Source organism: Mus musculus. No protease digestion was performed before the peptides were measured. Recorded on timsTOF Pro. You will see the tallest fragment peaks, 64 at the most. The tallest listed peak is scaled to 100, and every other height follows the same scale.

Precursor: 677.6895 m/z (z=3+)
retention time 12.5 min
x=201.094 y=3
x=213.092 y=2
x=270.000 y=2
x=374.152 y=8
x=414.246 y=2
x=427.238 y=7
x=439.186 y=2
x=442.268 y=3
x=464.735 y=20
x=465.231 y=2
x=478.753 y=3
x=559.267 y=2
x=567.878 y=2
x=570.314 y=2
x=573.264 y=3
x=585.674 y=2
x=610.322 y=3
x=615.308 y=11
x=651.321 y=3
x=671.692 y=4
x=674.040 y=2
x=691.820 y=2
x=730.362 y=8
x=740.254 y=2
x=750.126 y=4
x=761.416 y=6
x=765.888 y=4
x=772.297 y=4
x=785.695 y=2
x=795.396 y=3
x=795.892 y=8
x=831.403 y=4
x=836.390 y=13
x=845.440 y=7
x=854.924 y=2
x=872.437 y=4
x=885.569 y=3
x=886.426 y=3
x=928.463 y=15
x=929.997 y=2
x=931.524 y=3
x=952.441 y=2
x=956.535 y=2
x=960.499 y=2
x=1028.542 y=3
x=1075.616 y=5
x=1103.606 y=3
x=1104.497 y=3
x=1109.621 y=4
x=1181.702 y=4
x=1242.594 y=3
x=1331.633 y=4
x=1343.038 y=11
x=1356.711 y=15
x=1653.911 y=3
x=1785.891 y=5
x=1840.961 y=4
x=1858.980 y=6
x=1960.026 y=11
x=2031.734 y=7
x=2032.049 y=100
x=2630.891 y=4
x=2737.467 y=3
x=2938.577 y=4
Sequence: ATGLVKKEEFPTDLKPEE
Confidence: 99%
PTMs: none | Calculated monoisotopic mass: 2030.0572 Da | Backbone bonds with an ion: 9 of 17 | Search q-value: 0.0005 | Organism: Mus musculus | Neutral mass: 2030.047 Da | Residues whose order the peaks leave open: G3-V5, K6-E8, D13-K15, P16-E18
Ion assignments: 464.735: y8 2+; 928.463: y8; 1960.026: y17; 374.152: y3; 730.362: y6; 1858.980: y16; 1075.616: a10; 1840.961: y16-H2O; 671.692: parent-H2O 3+; 831.403: y7; 442.268: b5; 1103.606: b10; 795.396: y13 2+; 929.997: y16 2+; 414.246: b8 2+; 956.535: b9